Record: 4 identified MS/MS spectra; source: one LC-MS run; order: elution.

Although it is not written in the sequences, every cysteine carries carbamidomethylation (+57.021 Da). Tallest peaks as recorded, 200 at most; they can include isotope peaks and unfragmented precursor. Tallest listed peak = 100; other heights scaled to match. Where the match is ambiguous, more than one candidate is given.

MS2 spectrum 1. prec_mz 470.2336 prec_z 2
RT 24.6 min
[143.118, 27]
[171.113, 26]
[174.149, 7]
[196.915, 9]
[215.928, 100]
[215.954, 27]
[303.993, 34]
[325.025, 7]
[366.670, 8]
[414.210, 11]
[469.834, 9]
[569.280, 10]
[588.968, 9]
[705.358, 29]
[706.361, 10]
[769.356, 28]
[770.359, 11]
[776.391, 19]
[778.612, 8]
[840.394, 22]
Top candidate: VAAEQFM[Oxidation]K, high, 90%
Mods: oxidation on M7
Formula: C41H66N10O13S
Matched intensity: 44%
Fragment annotation: 143.12: a2; 171.11: b2; 569.28: y4; 705.36: y6-CH4SO; 706.36: y6-CH4SO M+1; 769.36: y6; 770.36: y6 M+1; 776.39: y7-CH4SO; 840.39: y7

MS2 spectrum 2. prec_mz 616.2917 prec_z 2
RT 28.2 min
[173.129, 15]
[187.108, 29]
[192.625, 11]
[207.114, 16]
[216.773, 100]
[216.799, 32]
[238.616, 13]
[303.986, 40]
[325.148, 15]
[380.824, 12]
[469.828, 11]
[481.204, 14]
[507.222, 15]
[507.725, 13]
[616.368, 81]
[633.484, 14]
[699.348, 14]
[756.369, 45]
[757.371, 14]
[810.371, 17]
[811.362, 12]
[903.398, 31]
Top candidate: VTQM[Oxidation]GPYTYR, high, 90%
Mods: oxidation on M4
Formula: C54H82N14O17S
Matched intensity: 26%
Fragment annotation: 173.13: a2; 507.22: y8-H2O²⁺; 507.73: y8-H2O²⁺ M+1; 699.35: y5; 756.37: y6; 757.37: y6 M+1; 903.40: y7

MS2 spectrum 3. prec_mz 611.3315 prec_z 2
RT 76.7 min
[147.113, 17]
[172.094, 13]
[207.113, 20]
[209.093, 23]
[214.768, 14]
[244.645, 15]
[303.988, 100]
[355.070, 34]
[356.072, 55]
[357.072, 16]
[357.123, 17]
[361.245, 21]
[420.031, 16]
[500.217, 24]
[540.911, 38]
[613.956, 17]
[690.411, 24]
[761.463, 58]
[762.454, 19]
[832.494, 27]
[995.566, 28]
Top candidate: EPYAGMLVTLK, very high, 99%
Mods: none
Formula: C56H92N12O16S
Matched intensity: 33%
Fragment annotation: 147.11: y1; 209.09: b2-H2O; 361.25: y3; 500.22: b5-H2O; 761.46: y7; 832.49: y8; 995.57: y9

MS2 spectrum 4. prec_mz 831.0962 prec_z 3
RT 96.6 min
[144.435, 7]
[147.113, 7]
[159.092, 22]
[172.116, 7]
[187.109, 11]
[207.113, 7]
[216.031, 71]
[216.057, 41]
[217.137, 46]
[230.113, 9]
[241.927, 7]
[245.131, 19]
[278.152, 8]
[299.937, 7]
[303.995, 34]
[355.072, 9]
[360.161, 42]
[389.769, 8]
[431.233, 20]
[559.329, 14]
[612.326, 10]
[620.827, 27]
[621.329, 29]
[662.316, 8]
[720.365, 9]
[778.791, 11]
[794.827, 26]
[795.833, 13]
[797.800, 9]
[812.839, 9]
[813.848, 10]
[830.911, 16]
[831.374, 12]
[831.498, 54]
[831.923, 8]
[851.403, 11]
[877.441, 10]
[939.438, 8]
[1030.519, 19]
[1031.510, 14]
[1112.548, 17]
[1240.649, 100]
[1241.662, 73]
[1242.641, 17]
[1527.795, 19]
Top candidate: MLDVYTQISSIPIGYNHPALMK, high, 90%
Mods: none
Formula: C113H179N27O32S2
Matched intensity: 46%
Fragment annotation: 147.11: y1; 217.14: a2; 230.11: int. TQ; 245.13: b2; 278.15: y2; 360.16: b3; 559.33: y5; 612.33: y11-NH3²⁺; 620.83: y11²⁺; 621.33: y11²⁺ M+1; 851.40: b7; 1030.52: y9; 1240.65: y11; 1241.66: y11 M+1; 1527.80: y14

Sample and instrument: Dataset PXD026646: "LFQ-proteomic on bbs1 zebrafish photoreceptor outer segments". Material from Danio rerio was analysed. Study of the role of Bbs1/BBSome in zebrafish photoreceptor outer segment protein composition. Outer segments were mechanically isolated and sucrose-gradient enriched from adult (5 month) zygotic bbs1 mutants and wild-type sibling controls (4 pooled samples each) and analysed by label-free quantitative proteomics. Digestion enzyme: trypsin. Instrument: Q Exactive HF, HCD.